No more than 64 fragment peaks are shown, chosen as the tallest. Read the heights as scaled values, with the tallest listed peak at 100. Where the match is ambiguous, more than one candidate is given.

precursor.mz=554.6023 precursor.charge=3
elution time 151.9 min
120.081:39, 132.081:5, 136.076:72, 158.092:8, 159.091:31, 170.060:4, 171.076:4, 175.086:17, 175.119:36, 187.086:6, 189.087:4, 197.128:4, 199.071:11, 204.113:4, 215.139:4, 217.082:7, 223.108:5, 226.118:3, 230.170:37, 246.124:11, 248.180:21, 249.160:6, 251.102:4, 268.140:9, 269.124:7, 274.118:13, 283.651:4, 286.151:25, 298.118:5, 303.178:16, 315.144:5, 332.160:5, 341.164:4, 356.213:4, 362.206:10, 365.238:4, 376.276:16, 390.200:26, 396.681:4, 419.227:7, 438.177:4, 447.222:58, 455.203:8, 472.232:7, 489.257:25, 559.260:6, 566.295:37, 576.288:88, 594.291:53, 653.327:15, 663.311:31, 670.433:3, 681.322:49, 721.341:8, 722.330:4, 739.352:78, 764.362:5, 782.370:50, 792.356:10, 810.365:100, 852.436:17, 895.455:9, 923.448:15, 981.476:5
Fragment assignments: 120.081 immonium F, 136.076 immonium Y, 158.092 y(1)-NH3, 159.091 immonium W, 175.119 y(1), 189.087 int SE-CO, 199.071 int SE-H2O, 217.082 int SE, 223.108 int YS-CO, 230.170 cleaved tag, 246.124 int SW-CO, 251.102 int YS, 274.118 int SW, 286.151 y(2)-NH3, 303.178 y(2), 315.144 int WQ, 362.206 a(1), 390.200 b(1), 419.227 a(2), 447.222 b(2), 472.232 y(3)-NH3, 489.257 y(3), 559.260 y(4)-NH3, 566.295 a(3), 576.288 y(4), 594.291 b(3), 653.327 a(4), 663.311 b(4)-H2O, 681.322 b(4), 721.341 y(5)-H2O, 722.330 y(5)-NH3, 739.352 y(5), 782.370 a(5), 792.356 b(5)-H2O, 810.365 b(5), 852.436 y(6), 895.455 a(6), 923.448 b(6), 981.476 y(7)
Possible identities:
1) [TMT6plex]-C[Carbamidomethyl]GFSELYSWQR (prob. 0.99)
Mods: a TMT 6/10/11-plex tag on the N-terminus and carbamidomethylation on C1
Formula: C72[13C]4H109N18[15N]O21S
Theoretical neutral mass: 1660.7871 Da
Intensity explained: 87%
Protein match: Isoleucine--tRNA ligase, mitochondrial (IARS2, Q9NSE4)
Protein positions: 91-101
Order not shown by the fragments: none

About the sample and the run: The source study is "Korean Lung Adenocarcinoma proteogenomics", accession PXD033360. Derived from Homo sapiens. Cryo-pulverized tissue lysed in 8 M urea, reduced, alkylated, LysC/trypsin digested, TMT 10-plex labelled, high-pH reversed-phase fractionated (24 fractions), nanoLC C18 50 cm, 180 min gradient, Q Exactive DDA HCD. Conditions of this sample: material: lung tissue; clinical group: never-smoker lung adenocarcinoma without EGFR or ALK alteration; extract: tryptic peptides, high-pH reversed-phase fraction, global proteome; fraction: 4. Peptides were generated by digestion with trypsin. Fragmentation by HCD; spectra measured on Q Exactive.